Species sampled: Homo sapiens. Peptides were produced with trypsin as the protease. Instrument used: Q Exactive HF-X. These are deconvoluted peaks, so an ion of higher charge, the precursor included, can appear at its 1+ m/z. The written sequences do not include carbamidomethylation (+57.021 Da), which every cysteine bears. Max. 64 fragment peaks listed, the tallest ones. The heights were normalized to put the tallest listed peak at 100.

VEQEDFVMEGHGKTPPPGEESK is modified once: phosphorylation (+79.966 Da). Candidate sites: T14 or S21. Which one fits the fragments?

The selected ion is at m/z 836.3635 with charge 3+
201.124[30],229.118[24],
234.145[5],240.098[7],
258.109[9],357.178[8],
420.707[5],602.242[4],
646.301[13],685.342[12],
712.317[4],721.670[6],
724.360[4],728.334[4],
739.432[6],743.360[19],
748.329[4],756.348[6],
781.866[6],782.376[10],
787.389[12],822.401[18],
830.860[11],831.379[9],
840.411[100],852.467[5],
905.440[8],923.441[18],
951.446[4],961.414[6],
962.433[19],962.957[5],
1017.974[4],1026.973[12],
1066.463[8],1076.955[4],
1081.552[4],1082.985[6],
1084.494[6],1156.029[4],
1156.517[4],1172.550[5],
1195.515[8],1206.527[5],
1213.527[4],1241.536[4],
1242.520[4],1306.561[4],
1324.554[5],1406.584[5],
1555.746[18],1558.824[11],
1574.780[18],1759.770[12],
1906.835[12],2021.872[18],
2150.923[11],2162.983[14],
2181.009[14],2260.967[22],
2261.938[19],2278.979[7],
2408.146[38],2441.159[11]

T14 carries the modification: VEQEDFVMEGHGKT(ph)PPPGEESK. Judged by y6 at 646.301, y7 at 743.360 and y8 at 840.411, the fit is to T14 and not to S21.

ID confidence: 0.99
Assigned peaks: {"201.124": "a2", "229.118": "b2", "234.145": "y2", "240.098": "internal EQ-H2O", "258.109": "internal EQ", "357.178": "b3", "420.707": "y8²⁺", "646.301": "y6", "743.360": "y7", "748.329": "b6", "781.866": "y15-H3PO4²⁺", "822.401": "y8-H2O", "830.860": "y15²⁺", "840.411": "y8", "923.441": "y9-H3PO4", "961.414": "b8-NH3", "962.433": "y18-H3PO4²⁺", "1026.973": "y19-H3PO4²⁺", "1195.515": "y21-H2O²⁺", "1206.527": "y11", "1759.770": "y16", "1906.835": "y17", "2021.872": "y18", "2150.923": "y19", "2181.009": "y20-H3PO4", "2260.967": "y20-H2O", "2261.938": "y20-NH3", "2278.979": "y20"}